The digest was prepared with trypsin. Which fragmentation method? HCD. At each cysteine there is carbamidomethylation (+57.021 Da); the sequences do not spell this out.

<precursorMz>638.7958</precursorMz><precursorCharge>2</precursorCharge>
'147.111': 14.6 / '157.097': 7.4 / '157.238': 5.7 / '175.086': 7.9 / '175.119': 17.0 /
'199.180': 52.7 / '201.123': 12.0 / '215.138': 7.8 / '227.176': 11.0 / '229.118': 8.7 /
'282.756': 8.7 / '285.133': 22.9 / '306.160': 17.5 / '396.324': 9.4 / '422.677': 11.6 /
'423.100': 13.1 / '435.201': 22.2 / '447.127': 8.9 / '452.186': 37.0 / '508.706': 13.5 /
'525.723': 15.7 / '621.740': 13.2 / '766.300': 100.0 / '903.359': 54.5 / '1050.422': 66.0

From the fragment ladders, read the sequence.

The precursor at m/z 638.7958 with charge 2+ has a neutral mass of 1275.577 Da.

y series, C-terminal end first, starting from the mass of water plus a proton (19.018):
y1 175.119: +156.101 = R
y2 306.160: +131.041 = M
y3 435.201: +129.041 = E
y? 766.300: +331.099 = a gap of unknown composition
y? 903.359: +137.059 = H
y? 1050.422: +147.063 = F
From the last y ion to the intact peptide (MH+): 226.16 = perhaps L/I + L/I

The steps fix <226.16>FH<331.099>EMR, where a mass stands for residues that they leave open.

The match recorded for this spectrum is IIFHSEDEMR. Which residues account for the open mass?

226.16: II, 226.168 by calculation
331.099: SED, 331.102 by calculation
Whole peptide: calculated 1275.592 Da, measured 1275.577.

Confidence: good
Assigned peaks: y1+ (175.119) | y2+ (306.160) | y3+ (435.201) | y6+ (766.300) | y7+ (903.359) | y7++ (452.186) | y8+ (1050.422) | y8++ (525.723) | b2+ (227.176) | a2+ (199.180) | internal-FH (285.133)